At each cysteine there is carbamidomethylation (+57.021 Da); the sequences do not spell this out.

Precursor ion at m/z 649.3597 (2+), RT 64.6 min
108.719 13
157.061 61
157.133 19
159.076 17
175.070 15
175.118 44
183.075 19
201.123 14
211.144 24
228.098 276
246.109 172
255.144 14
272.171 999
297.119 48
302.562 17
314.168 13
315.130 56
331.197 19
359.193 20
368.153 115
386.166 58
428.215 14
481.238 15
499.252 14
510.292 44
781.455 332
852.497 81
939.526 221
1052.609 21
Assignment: SSALSAPIIADPR, high
Molecular formula: C56H96N16O19
Mass error: +0.8 ppm
Bonds covered: 7 of 12
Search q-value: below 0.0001
Protein match: NAD-dependent succinate-semialdehyde dehydrogenase (NMQ05_14295, A0ACD4B3R4)
Measured neutral mass: 1296.705 Da
Order not shown by the fragments: P7-D11
Ions assigned:
ion	m/z
y1+	175.12
y2+	272.17
y7+	781.46
y8+	852.50
y9+	939.53
y10+	1052.61
b2+	175.07
b3+	246.11
b4+	359.19
y2-NH3+	255.14
b2-H2O+	157.06
b3-H2O+	228.10
b5-H2O+	428.22
b6-H2O+	499.25
a4+	331.20
int. SA	159.08
int. LS	201.12
int. PI	211.14
int. PIIAD	510.29

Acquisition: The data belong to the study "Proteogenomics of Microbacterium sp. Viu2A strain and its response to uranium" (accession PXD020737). The sample was taken from Microbacterium sp. Shotgun proteomics of the bacterium Microbacterium sp. Viu2A exposed to 10 µM uranyl nitrate versus an unexposed control. Cells were sampled 30 min, 4 h and 24 h after exposure, and proteins were identified against a database derived from the strain's complete genome. The sample: strain: Viu2A. The peptides come from proteins digested with trypsin. Measured on Q Exactive HF.